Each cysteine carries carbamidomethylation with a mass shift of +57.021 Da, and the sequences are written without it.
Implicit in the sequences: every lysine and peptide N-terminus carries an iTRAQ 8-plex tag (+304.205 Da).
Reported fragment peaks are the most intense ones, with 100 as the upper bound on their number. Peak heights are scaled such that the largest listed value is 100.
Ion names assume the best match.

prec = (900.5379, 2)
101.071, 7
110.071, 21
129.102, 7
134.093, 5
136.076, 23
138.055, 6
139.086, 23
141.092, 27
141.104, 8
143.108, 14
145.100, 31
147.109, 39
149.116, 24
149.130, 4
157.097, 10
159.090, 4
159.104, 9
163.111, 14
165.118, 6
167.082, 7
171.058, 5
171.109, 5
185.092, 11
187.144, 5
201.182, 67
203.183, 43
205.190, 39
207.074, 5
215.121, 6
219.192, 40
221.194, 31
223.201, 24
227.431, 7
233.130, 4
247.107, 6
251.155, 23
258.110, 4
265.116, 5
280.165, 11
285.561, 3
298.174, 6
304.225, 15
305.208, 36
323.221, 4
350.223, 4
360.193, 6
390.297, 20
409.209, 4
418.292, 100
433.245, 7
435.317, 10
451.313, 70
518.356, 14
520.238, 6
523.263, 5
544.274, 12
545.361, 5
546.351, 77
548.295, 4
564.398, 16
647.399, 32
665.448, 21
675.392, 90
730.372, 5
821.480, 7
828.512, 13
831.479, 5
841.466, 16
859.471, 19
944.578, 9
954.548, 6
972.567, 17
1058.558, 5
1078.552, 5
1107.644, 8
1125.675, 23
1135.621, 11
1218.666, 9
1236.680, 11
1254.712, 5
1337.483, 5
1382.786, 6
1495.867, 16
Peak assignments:
418.292,b1
675.392,b3
546.351,b2
451.313,y1
305.208,intact tag
647.399,a3
136.076,immonium Y
1125.675,y7
665.448,y3
390.297,a1
859.471,b5
972.567,b6
564.398,y2
841.466,b5-H2O
518.356,a2
828.512,y4
185.092,internal-PS
280.165,internal-PSL-H2O
1135.621,b7
1236.680,b8
157.097,internal-PS-CO
1218.666,b8-H2O
1107.644,y7-H2O
101.071,immonium Q
167.082,internal-PS-H2O
954.548,b6-H2O
298.174,internal-PSL
1382.786,y9
247.107,internal-YT-H2O
265.116,internal-YT
1254.712,y8
831.479,a5
First choice: LQEPSLYTIK (99%)
PTMs: only the fixed ones; Calculated mass: 1799.0654 Da; Error: -2.3 ppm; Protein: Coatomer subunit zeta (COPZ2, A0A452G7S8); Precursor neutral mass: 1799.061 Da; Stretches of unproven order: P4-S5

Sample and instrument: The origin of the sample is Capra hircus. The digest was prepared with trypsin. Measurements were performed with Q Exactive HF as the instrument.